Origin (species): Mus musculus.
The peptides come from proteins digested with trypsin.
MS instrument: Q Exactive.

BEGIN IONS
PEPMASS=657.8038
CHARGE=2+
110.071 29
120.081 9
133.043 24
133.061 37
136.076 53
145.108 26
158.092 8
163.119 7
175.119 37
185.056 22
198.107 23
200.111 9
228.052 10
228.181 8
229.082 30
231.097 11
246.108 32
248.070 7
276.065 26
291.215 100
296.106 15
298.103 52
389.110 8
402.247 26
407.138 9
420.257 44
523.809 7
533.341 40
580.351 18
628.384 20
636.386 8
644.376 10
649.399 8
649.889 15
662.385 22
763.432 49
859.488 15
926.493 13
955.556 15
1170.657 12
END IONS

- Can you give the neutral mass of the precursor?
  Computed: 1313.593 Da. Method: (m/z − 1.00728) × 2.

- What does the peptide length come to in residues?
  The peptide is 9 residues long.

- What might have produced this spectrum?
  [Acetyl]-ADC[Carbamidomethyl]YTELEK[iTRAQ4plex], very strong

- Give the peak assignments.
  291.215 y1
136.076 imm(Y)
763.432 y5
420.257 y2
533.341 y3
229.082 b2
145.108 intact tag
402.247 y2-H2O
276.065 internal DC[Carbamidomethyl]
133.043 imm(C(cam))
662.385 y4
926.493 y6
231.097 internal TE
644.376 y4-H2O
389.110 b3
248.070 internal DC[Carbamidomethyl]-CO